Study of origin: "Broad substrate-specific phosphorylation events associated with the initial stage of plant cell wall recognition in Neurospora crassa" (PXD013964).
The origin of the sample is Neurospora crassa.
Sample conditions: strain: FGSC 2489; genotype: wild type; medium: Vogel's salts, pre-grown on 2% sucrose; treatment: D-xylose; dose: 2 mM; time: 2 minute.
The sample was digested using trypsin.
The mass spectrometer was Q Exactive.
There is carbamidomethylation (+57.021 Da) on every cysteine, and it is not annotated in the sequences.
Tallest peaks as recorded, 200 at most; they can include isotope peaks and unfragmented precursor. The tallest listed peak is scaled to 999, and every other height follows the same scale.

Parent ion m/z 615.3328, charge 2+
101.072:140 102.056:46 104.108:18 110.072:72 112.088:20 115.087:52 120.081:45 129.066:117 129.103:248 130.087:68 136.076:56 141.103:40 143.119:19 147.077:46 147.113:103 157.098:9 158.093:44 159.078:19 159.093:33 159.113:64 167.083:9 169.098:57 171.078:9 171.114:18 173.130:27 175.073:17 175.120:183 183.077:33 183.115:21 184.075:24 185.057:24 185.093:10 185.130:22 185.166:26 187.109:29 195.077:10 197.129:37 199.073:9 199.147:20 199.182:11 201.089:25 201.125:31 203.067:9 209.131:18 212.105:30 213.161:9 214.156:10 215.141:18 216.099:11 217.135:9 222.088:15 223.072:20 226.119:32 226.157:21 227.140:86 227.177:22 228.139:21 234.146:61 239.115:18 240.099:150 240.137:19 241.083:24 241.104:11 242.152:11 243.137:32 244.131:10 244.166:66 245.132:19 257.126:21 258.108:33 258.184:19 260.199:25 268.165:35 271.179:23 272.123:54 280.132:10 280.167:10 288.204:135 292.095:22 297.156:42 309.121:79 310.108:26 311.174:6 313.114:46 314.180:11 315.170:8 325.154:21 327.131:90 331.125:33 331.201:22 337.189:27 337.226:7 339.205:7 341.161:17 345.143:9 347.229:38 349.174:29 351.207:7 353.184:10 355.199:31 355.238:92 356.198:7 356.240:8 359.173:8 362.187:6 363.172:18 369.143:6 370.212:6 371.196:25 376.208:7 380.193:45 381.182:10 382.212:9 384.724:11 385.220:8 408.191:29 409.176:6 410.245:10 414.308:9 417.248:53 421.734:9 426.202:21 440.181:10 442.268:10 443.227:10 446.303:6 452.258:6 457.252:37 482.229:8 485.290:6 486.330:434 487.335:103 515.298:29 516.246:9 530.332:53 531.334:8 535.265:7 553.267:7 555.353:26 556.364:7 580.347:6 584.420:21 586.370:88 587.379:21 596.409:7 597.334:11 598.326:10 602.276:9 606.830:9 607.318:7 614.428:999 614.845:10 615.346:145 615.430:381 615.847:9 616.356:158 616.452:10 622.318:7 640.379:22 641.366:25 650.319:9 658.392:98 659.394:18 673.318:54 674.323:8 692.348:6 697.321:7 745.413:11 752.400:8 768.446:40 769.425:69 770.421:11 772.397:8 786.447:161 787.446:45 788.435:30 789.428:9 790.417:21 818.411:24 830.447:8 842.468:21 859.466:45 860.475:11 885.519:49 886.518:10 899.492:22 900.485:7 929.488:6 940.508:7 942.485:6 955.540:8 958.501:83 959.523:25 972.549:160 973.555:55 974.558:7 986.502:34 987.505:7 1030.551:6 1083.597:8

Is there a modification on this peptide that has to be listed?
No, nothing to report.

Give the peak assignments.
175.120 = y1, 288.204 = y2, 417.248 = y3, 530.332 = y4, 658.392 = y5, 786.447 = y6, 885.519 = y7, 972.549 = y8, 258.108 = b2, 345.143 = b3, 158.093 = y1-17, 271.179 = y2-17, 640.379 = y5-18, 641.366 = y5-17, 768.446 = y6-18, 769.425 = y6-17, 384.724 = y6-18^2+, 385.220 = y6-17^2+, 240.099 = b2-18, 241.083 = b2-17, 327.131 = b3-18, 426.202 = b4-18, 102.056 = a1, 297.156 = internal QSV-18, 315.170 = internal QSV, 353.184 = internal QIE-18, 370.212 = internal QQI, 371.196 = internal QIE, 443.227 = internal QSVQ, 101.072 = imm(Q), 112.088 = imm(R-17), 241.104 = b2-18 isotope, 531.334 = y4 isotope, 659.394 = y5 isotope, 787.446 = y6 isotope, 886.518 = y7 isotope, 973.555 = y8 isotope, 974.558 = y8 2nd isotope

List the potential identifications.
{"EQSVQQIELR": "90%"}

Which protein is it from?
Nucleoporin Nup159/Nup146 N-terminal domain-containing protein (NCU08604, Q7SDF8), residues 1286 to 1295.